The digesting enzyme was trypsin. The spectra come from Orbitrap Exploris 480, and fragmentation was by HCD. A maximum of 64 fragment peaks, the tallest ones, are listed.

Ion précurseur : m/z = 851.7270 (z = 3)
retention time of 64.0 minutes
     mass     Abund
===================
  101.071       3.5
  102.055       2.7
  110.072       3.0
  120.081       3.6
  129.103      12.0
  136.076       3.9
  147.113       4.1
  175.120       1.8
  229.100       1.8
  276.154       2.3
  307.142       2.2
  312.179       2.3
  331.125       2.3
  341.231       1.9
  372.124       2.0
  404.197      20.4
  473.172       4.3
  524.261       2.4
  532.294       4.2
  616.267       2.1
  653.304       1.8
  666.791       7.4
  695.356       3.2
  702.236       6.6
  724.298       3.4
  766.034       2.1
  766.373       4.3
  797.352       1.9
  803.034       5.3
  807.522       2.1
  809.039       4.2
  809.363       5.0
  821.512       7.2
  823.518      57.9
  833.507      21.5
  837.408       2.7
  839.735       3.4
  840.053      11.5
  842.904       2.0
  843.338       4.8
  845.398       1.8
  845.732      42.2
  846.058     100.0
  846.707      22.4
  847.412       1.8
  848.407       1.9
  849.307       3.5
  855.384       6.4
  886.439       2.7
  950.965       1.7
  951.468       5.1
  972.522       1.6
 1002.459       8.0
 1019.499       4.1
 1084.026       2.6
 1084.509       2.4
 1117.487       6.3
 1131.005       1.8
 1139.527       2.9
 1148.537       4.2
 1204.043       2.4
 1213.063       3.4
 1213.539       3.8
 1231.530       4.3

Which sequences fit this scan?
* QEEEHEQREEQEWPRKEEK (99%)

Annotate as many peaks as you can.
- 101.07: a1+
- 102.06: immonium E
- 110.07: immonium H
- 129.10: y1-H2O+
- 147.11: y1+
- 276.15: y2+
- 809.04: y18+++
- 845.73: prec-H2O+++
- 846.06: prec-NH3+++
- 886.44: y13++
- 950.97: y14++
- 972.52: y7+
- 1019.50: y15++
- 1084.03: y16++
- 1131.01: b17-NH3++
- 1139.53: b17++
- 1148.54: y17++
- 1204.04: b18++
- 1213.06: y18++